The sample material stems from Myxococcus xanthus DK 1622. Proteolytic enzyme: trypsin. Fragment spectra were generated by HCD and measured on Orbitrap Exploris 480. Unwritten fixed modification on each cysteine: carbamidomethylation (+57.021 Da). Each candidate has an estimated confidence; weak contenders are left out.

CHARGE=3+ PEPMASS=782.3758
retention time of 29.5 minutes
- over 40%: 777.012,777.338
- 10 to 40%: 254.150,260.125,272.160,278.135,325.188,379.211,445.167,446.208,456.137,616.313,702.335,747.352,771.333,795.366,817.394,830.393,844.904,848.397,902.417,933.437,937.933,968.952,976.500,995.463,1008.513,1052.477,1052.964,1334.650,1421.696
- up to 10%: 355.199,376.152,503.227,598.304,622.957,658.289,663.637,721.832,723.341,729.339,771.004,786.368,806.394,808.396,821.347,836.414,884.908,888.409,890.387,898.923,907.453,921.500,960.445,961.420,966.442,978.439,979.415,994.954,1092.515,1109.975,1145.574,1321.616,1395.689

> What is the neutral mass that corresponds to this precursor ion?
Computed: 2344.106 Da. Method: (m/z − 1.00728) × 3.

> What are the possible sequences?
* VATACLMTKPGGFSPDYSALSTA | confident, 99%

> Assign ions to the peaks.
{"b3-H2O": 254.150, "y3-H2O": 260.125, "b3": 272.160, "y3": 278.135, "b4-H2O": 325.188, "internal-PDY": 376.152, "internal-TACL": 446.208, "b5": 503.227, "b6-H2O": 598.304, "b6": 616.313, "b14-H2O 2+": 702.335, "b7-H2O": 729.339, "b7": 747.352, "b16-H2O 2+": 808.396, "b16 2+": 817.394, "b8-H2O": 830.393, "b8": 848.397, "b17 2+": 898.923, "b18-H2O 2+": 933.437, "b19-H2O 2+": 968.952, "b9": 976.500, "b13": 1334.650, "b14": 1421.696}

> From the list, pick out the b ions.
b3, b5, b6, b7, b8, b9, b13, b14, b16 and b17.

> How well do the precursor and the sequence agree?
Theory gives m/z 782.3766; the error is then -1.0 ppm.

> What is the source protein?
Phosphoribosyl transferase domain protein (MXAN_1075, Q1DDD8), residues 198 to 220.